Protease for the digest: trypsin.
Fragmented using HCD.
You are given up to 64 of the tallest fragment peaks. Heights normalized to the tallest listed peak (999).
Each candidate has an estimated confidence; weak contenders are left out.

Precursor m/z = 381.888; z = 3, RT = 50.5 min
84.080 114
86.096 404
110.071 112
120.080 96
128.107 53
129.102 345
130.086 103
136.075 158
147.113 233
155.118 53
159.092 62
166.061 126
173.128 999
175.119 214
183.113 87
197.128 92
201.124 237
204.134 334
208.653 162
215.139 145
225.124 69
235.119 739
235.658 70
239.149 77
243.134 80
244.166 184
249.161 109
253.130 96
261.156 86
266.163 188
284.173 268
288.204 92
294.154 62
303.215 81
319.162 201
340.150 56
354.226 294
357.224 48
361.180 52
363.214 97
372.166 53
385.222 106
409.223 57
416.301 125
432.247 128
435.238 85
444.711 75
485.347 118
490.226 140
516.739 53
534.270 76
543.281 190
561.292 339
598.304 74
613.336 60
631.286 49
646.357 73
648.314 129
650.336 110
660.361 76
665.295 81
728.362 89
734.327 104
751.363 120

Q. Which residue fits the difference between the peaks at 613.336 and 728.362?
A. The distance between the peaks is 115.026, which fits the residue mass of aspartate (D), 115.027.

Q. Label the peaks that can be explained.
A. 86.096 -> imm. L/I | 129.102 -> y1-H2O | 147.113 -> y1 | 266.163 -> y4++ | 208.653 -> y3++ | 416.301 -> y3 | 84.080 -> imm. K-NH3 | 385.222 -> b3 | 130.086 -> y1-NH3 | 120.080 -> b2-NH3++ | 728.362 -> b6 | 303.215 -> y2 | 239.149 -> b2-NH3 | 646.357 -> y5 | 613.336 -> b5 | 357.224 -> a3

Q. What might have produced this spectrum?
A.
1) VRELDDIRK [secure, 99%]

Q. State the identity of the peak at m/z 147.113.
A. m/z 147.113 corresponds to y1, i.e. the last residue (K), charge 1+.